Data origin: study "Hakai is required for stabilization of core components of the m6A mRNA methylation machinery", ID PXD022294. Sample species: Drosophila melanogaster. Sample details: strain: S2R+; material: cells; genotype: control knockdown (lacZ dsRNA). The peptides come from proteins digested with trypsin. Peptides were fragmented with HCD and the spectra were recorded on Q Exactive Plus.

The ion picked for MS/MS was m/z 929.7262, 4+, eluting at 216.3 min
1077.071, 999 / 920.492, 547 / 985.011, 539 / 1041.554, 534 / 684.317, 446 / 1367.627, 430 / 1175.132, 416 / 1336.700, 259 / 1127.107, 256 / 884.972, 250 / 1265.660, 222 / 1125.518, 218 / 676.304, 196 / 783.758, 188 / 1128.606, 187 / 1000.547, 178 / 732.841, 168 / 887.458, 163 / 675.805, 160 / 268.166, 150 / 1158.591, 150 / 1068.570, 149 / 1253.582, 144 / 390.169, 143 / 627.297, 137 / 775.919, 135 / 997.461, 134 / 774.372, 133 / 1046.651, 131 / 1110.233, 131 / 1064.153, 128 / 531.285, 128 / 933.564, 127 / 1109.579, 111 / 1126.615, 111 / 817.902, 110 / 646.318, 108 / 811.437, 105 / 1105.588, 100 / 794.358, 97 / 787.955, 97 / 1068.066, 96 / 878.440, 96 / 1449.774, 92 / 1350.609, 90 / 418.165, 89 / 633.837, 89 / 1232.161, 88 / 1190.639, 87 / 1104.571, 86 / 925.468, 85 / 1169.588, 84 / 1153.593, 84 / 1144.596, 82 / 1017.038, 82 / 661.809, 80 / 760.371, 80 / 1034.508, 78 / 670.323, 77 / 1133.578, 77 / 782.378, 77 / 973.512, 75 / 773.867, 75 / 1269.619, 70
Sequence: IEM(ox)LEEHVQQNPVALEAFATIAHQLLQDVQER - 0.99
Modified residues: oxidation on M3
Monoisotopic mass: 3714.8676 Da
Precursor mass error: +2.2 ppm
Share of listed intensity explained: 78%
Cleavages seen: 23 of 31
Protein match: Conserved oligomeric Golgi complex subunit 3 (Cog3, Q961G1)
Protein positions: 425-456
Measured neutral mass: 3714.876 Da
Explained peaks: {"y19++": 1077.07, "y16++": 920.49, "y17++": 985.01, "y18++": 1041.55, "b11++": 684.32, "b11+": 1367.63, "y21++": 1175.13, "y11+": 1336.70, "y15++": 884.97, "y10+": 1265.66, "b9+": 1125.52, "b11-NH3++ isotope": 676.30, "y21+++": 783.76, "y9+": 1128.61, "y8+": 1000.55, "b12++": 732.84, "y7+": 887.46, "b11-NH3++": 675.81, "internal PVA": 268.17, "y30+++": 1158.59, "y19-NH3++": 1068.57, "b10+": 1253.58, "b3+": 390.17, "b10++": 627.30, "y13++": 775.92, "b8+": 997.46, "y6+": 774.37, "y4+": 531.29, "y29+++": 1109.58, "y20++": 1126.62, "b14++": 817.90, "y5+": 646.32, "y14++": 811.44, "y19-H2O++": 1068.07, "y12+": 1449.77, "b11-NH3+": 1350.61, "y22++": 1232.16, "p-NH3++++": 925.47, "b13++": 782.38, "b13-NH3++": 773.87}